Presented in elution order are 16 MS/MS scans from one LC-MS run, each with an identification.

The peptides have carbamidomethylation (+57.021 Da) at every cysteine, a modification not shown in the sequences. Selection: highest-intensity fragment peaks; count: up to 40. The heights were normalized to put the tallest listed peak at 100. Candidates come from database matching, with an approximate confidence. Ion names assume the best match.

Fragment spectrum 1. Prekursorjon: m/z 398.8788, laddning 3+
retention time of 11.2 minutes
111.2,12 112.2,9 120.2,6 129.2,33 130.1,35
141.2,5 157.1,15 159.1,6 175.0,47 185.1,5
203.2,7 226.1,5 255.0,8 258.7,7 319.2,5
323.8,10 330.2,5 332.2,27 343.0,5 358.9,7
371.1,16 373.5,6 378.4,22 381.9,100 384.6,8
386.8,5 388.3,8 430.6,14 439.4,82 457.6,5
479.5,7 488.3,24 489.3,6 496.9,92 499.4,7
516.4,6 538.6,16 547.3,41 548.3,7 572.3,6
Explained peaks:
y3 +GRR	388.3
y4 +K	516.4
y5++ +F	332.2
y6++ +V	381.9
y7++ +D	439.4
y8++ +D	496.9
y9++ +T	547.3
b2 +TT	203.2
y1-H2O	157.1
y3-NH3	371.1
y4-NH3	499.4
b2-H2O	185.1
y1 or a2	175.0
imm(F)	120.2
Candidates, best first:
#1 TTDDVFKGRR (prob. 99%)
Modified residues: none; Chemical formula: C50H83N17O17; Monoisotopic mass: 1193.6153 Da; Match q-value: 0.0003

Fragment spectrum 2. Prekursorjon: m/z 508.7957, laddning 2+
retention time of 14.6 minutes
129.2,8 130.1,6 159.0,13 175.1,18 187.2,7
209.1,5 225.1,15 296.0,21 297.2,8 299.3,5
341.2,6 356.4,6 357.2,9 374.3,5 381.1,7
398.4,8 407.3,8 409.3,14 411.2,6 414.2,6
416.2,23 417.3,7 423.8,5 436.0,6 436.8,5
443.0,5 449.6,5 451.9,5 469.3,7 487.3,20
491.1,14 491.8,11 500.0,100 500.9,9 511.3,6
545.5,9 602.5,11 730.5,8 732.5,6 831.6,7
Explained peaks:
y1 +R	175.1
y6	732.5
b3 +QRE	414.2
a4	487.3
precursor-H2O++	500.0
Candidates, best first:
#1 QRETILTR (prob. 90%)
Modified residues: none; Chemical formula: C42H77N15O14; Monoisotopic mass: 1015.5774 Da; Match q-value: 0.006; From protein: 3-oxoacyl-[acyl-carrier-protein] reductase (fabG, A0A1P8QKX0); Protein positions: 198-205; Species: Methylorubrum extorquens

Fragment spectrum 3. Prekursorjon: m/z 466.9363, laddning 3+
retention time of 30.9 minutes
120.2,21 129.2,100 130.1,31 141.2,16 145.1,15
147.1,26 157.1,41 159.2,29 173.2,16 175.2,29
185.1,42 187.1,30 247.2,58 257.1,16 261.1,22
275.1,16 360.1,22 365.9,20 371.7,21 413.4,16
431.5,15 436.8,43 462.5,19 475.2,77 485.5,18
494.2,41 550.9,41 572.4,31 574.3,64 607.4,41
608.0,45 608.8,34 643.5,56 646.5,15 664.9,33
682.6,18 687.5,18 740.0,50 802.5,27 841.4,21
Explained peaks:
y1 +K	147.1
y2 +N	261.1
y11++	572.4
y12++ +A	608.0
y13++ +A	643.5
b2 +IA	185.1
y1-H2O	129.2
a2	157.1
Candidates, best first:
#1 IAAGAGVKVEEINK (prob. 99%)
Modified residues: none; Chemical formula: C61H107N17O20; Monoisotopic mass: 1397.7878 Da; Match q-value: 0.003; From protein: Signal recognition particle protein (ffh, B7KZ54); Protein positions: 402-415; Species: Methylorubrum extorquens

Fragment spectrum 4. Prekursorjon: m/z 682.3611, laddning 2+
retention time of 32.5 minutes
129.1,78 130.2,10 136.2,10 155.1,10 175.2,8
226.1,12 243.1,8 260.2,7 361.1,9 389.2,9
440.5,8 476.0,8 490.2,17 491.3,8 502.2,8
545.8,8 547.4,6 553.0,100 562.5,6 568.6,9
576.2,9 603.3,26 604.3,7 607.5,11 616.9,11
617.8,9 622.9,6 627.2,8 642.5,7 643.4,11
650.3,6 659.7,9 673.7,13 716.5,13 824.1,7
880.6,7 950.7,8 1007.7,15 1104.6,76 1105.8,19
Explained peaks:
y1 +R	175.2
y4 +NNS	490.2
y5 +I	603.3
y6 +L	716.5
y7++ +Y	440.5
y8 +A	950.7
y8++	476.0
y9 +G	1007.7
y10 +P	1104.6
y10++	553.0
y11++ +K	616.9
b2 +MK	260.2
b2-NH3	243.1
precursor-H2O++	673.7
imm(Y)	136.2
y4 13C	491.3
y5 13C	604.3
y10 13C	1105.8
Candidates, best first:
#1 MKPGAYLINNSR (prob. 99%)
Modified residues: none; Chemical formula: C59H98N18O17S; Monoisotopic mass: 1362.7078 Da; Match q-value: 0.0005

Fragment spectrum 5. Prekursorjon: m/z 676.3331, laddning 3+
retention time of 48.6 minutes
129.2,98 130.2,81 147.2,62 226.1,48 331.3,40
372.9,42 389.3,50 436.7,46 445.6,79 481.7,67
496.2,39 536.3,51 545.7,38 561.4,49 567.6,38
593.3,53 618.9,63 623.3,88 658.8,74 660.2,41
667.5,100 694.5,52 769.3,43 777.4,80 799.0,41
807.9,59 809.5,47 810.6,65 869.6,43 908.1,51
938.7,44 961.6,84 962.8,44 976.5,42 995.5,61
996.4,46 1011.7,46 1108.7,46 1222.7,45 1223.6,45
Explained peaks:
y1 +K	147.2
y3 +QN	389.3
y4 +F	536.3
y5 +S	623.3
y6 +A	694.5
y7 +D	809.5
y9 +GE	995.5
b5	496.2
b8 +APL	777.4
b10 +LA	961.6
b10++	481.7
b12++ +AG	545.7
b14++ +ED	667.5
y1-H2O	129.2
b10 13C	962.8
y9 13C	996.4
Candidates, best first:
#1 ATADHAPLLAAGEDASFQNK (prob. 99%)
Modified residues: none; Chemical formula: C87H135N25O31; Monoisotopic mass: 2025.9756 Da; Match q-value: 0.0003; From protein: Peptidyl-tRNA hydrolase (pth, A9W5L3); Protein positions: 163-182; Species: Methylorubrum extorquens

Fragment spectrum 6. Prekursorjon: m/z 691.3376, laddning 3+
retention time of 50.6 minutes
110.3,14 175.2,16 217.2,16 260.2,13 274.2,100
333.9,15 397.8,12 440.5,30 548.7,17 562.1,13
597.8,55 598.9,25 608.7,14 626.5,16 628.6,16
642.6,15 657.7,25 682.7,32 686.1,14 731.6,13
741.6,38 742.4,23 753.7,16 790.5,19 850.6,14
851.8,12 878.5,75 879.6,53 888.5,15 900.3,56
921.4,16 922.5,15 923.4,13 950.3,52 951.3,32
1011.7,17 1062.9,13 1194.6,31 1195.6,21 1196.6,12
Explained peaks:
y1 +R	175.2
y2 +V	274.2
y8	790.5
y9 +C	950.3
y11 +PF	1194.6
y11++	597.8
b6	628.6
b7 +L	741.6
b8 +H	878.5
b10++ +PF	562.1
b17++	900.3
imm(H)	110.3
b8 13C	879.6
y9 13C	951.3
y11 13C	1195.6
Candidates, best first:
#1 GRLDVSLHPFCGGATDDVR (prob. 90%)
Modified residues: only the fixed ones; Chemical formula: C87H138N28O29S; Monoisotopic mass: 2070.9905 Da; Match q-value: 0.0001; From protein: Metal-dependent carboxypeptidase (KEC54_01125, A0AAX3WHS1); Protein positions: 226-244; Species: Methylorubrum extorquens

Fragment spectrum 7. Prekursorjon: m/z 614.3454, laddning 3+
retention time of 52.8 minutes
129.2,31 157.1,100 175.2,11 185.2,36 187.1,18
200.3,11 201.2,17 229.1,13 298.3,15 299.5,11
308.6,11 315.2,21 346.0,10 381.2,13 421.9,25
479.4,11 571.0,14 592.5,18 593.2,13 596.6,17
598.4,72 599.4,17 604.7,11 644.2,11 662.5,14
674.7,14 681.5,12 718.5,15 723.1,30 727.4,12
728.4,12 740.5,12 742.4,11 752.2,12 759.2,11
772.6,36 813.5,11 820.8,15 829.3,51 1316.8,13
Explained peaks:
y6	598.4
y12	1316.8
y13++ +K	723.1
y14++ +V	772.6
y15++ +L	829.3
b2 +AI	185.2
b3 +L	298.3
y1-H2O	129.2
y2-NH3	201.2
b13-H2O++	718.5
a2	157.1
y7 or b13++	727.4
y6 13C	599.4
Candidates, best first:
#1 AILVKTDVNCEPLAVAK (prob. 90%)
Modified residues: only the fixed ones; Chemical formula: C81H141N21O25S; Monoisotopic mass: 1840.0128 Da; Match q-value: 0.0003

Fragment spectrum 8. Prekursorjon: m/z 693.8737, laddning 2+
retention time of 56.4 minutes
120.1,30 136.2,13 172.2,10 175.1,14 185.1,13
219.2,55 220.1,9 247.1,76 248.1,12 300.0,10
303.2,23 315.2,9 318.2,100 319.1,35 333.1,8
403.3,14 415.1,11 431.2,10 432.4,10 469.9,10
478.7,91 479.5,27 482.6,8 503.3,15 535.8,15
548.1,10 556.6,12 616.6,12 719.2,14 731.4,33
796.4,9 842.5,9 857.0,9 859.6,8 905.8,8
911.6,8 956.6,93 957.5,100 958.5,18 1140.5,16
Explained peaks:
y1 +R	175.1
y2 +Q	303.2
y3 +E	432.4
y6 +GEL	731.4
y7 +Q	859.6
y8 +P	956.6
y8++	478.7
y10 +AL	1140.5
b2 +FV	247.1
b3 +A	318.2
b4 +L	431.2
b8	842.5
y3-NH3	415.1
y8-H2O++	469.9
b3-H2O	300.0
a2	219.2
a4	403.3
Candidates, best first:
#1 FVALPQGELEQR (prob. 99%)
Modified residues: none; Chemical formula: C62H99N17O19; Monoisotopic mass: 1385.7303 Da; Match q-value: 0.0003; From protein: 3-deoxy-manno-octulosonate cytidylyltransferase (kdsB, A9VZK8); Protein positions: 190-201; Species: Methylorubrum extorquens

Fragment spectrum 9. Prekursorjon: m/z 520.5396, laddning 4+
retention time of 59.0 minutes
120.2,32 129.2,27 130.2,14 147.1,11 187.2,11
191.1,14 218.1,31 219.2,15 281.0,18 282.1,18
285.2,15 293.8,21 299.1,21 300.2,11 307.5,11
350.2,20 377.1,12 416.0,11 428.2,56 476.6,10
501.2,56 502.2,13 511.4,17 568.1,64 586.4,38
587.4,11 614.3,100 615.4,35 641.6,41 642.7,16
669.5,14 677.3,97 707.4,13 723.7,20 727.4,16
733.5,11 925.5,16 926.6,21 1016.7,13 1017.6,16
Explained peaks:
y1 +K	147.1
y2 +A	218.1
y4 +PI	428.2
y6 +QI	669.5
y10++	568.1
y11++ +F	641.6
y12++ +A	677.3
y13++ +I	733.5
b3++ +SRE	187.2
b4 +Q	501.2
b5 +L	614.3
b6 +I	727.4
b9 +AFA	1016.7
y1-H2O	129.2
imm(F)	120.2
b4 13C	502.2
b5 13C	615.4
Candidates, best first:
#1 SREQLIAFAEQHQIPIAK (prob. 99%)
Modified residues: none; Chemical formula: C93H151N27O27; Monoisotopic mass: 2078.1273 Da; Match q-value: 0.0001; From protein: Argininosuccinate synthase (argG, A0A1S1P3R3); Protein positions: 161-178; Species: Methylorubrum extorquens

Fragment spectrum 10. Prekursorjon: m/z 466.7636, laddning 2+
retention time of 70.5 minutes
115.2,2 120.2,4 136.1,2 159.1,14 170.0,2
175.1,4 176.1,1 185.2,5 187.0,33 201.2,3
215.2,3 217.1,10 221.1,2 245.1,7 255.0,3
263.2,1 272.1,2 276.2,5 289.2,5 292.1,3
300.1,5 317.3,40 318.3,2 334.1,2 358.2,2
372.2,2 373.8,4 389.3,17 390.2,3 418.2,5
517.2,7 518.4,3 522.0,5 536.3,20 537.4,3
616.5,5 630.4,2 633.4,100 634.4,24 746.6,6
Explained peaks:
y1 +R	175.1
y2 +T	276.2
y3 +L	389.3
y4 +F	536.3
y5 +P	633.4
y5++	317.3
y6++ +L	373.8
b2 +DA	187.0
b3 +L	300.1
a2	159.1
imm(F)	120.2
y3 13C	390.2
y4 13C	537.4
y5 13C	634.4
Candidates, best first:
#1 DALPFLTR (prob. 99%)
Modified residues: none; Chemical formula: C43H69N11O12; Monoisotopic mass: 931.5127 Da; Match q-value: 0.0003

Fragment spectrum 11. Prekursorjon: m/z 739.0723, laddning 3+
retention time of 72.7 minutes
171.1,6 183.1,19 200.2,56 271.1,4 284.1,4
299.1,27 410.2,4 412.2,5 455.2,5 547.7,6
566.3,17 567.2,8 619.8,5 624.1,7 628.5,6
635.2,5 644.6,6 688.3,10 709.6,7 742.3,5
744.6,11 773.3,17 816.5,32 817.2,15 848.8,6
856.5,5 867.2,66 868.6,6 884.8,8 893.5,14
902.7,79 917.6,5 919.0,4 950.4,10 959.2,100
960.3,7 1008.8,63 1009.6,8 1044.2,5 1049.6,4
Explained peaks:
y5	628.5
y10++	624.1
y11++ +Q	688.3
y12++ +L	744.6
y13++ +G	773.3
y14++ +S	816.5
y15++ +T	867.2
y16++ +A	902.7
y17++ +L	959.2
y18++ +V	1008.8
b2 +AQ	200.2
b3 +V	299.1
b4 +L	412.2
y16-H2O++	893.5
b2-NH3	183.1
b18-H2O++	919.0
a3	271.1
b6-H2O or y9++	566.3
y17-H2O++ or y17-NH3++	950.4
Candidates, best first:
#1 AQVLATSGLQDAYLRPVAWR (prob. 99%)
Modified residues: none; Chemical formula: C100H159N29O28; Monoisotopic mass: 2214.1909 Da; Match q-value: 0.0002; From protein: Branched-chain-amino-acid aminotransferase (ilvE, A0A1P8QTZ3); Protein positions: 84-103; Species: Methylorubrum extorquens

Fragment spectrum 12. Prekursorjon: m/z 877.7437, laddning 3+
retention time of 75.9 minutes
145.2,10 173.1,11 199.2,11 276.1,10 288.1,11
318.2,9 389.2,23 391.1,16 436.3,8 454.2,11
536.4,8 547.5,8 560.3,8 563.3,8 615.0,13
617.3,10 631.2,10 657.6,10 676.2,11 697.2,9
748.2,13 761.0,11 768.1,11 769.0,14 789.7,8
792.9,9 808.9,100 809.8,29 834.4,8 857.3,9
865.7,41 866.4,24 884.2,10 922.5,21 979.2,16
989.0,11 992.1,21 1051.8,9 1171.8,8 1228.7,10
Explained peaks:
y4	560.3
y5 +H	697.2
y9	1171.8
y10 +G	1228.7
y14++	808.9
y15++ +L	865.7
b2 +TA	173.1
b3 +D	288.1
b5 +CD	563.3
b6 +I	676.2
a2	145.2
y10++ or y16+++	615.0
Candidates, best first:
#1 TADCDILILPGYAGSEEEHWQAR (prob. 99%)
Modified residues: only the fixed ones; Chemical formula: C114H171N31O39S; Monoisotopic mass: 2630.2071 Da; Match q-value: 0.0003; From protein: Serine hydrolase family protein (KEC54_10140, A0A2N9AU16); Protein positions: 3-25; Species: Methylorubrum extorquens

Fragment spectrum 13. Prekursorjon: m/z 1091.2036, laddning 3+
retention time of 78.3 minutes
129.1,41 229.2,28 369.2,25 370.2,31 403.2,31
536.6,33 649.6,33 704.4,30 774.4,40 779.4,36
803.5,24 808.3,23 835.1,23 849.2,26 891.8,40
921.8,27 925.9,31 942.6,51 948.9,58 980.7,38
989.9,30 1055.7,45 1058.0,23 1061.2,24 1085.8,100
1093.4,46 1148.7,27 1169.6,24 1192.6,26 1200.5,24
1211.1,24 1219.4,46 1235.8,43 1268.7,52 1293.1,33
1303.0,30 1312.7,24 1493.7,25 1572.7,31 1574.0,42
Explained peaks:
y6	649.6
y7++ +S	369.2
y22++	1200.5
y23++ +A	1235.8
y29++	1572.7
b17++	948.9
b19++ +VD	1055.7
b19+++	704.4
b22++ +DLV	1219.4
b23++ +V	1268.7
y1-H2O	129.1
b21++ or b11-H2O	1169.6
Candidates, best first:
#1 KCLESAIANAENNHDLDVDDLVVSQAFVGK (prob. 90%)
Modified residues: only the fixed ones; Chemical formula: C139H223N39O50S; Monoisotopic mass: 3270.5827 Da; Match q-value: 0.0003; From protein: Large ribosomal subunit protein uL22 (rplV, A9W4Q6); Protein positions: 61-90; Species: Methylorubrum extorquens

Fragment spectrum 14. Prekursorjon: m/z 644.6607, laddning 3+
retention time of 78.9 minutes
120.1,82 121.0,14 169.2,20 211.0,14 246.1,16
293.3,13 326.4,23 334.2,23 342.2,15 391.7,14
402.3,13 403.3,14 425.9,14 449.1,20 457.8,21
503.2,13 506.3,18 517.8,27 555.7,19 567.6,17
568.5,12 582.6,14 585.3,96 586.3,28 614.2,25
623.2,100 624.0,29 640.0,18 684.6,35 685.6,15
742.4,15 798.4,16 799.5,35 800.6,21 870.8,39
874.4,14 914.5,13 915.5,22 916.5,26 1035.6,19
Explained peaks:
y2 +AR	246.1
y5 +PLE	585.3
y5++	293.3
y6 +V	684.6
y7 +D	799.5
b3 +GHF	342.2
b8	915.5
b10++ +FA	567.6
b7-H2O	798.4
y8 or b16-H2O++	870.8
imm(F)	120.1
y5 13C	586.3
y6 13C	685.6
y7 13C	800.6
Candidates, best first:
#1 GHFFEPTVFADVPLEAR (prob. 90%)
Modified residues: none; Chemical formula: C91H130N22O25; Monoisotopic mass: 1930.9577 Da; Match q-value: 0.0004

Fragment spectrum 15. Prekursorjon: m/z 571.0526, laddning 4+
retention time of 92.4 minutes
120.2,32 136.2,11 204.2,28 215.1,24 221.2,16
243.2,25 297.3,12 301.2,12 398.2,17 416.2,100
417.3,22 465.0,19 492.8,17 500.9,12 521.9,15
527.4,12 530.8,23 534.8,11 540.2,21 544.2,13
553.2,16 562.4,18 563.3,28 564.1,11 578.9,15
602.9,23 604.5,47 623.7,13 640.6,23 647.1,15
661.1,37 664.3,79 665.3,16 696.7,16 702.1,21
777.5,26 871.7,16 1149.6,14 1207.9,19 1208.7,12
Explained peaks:
y2 +GK	204.2
y4 +PD	416.2
y5 +F	563.3
y6 +T	664.3
y7 +I	777.5
y12++	647.1
b2 +IE	243.2
b9++	530.8
b10++ +F	604.5
b11++ +I	661.1
b12++ +A	696.7
y3-H2O	301.2
y4-H2O	398.2
a2	215.1
imm(F)	120.2
imm(Y)	136.2
y4 13C	417.3
y5 13C	564.1
y6 13C	665.3
Candidates, best first:
#1 IEYDPNRTAFIALITFPDGK (prob. 99%)
Modified residues: none; Chemical formula: C106H161N25O31; Monoisotopic mass: 2280.1790 Da; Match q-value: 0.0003; From protein: Large ribosomal subunit protein uL2 (rplB, A9W4Q4); Protein positions: 82-101; Species: Methylorubrum extorquens

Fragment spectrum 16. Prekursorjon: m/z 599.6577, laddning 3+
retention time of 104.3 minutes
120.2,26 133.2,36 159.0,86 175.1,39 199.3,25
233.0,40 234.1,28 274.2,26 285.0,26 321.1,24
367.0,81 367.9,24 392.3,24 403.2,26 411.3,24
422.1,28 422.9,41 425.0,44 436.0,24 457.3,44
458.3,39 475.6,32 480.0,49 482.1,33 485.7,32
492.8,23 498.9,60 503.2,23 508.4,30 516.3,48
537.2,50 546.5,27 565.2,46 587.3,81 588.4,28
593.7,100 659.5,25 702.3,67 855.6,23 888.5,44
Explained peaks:
y1 +R	175.1
y2 +V	274.2
y3 +E	403.2
y4 +I	516.3
y5 +A	587.3
y6 +D	702.3
y7 +W	888.5
b5-H2O	422.1
precursor-H2O+++	593.7
imm(W)	159.0
y5 13C	588.4
Candidates, best first:
#1 LGGPDLAVSVWDAIEVR (prob. 90%)
Modified residues: none; Chemical formula: C81H129N21O25; Monoisotopic mass: 1795.9468 Da; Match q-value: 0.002; From protein: Glutathione synthetase (gshB, A0AAX3WL19); Protein positions: 295-311; Species: Methylorubrum extorquens

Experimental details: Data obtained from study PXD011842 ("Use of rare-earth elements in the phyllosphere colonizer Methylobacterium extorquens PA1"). Sample source (organism): Methylorubrum extorquens PA1. Sample details: strain: PA1; material: bacterial cells. Proteolytic enzyme: trypsin. Fragment spectra were generated by HCD and measured on Orbitrap Fusion. Fragments were measured at unit resolution, so match them within 0.5 m/z.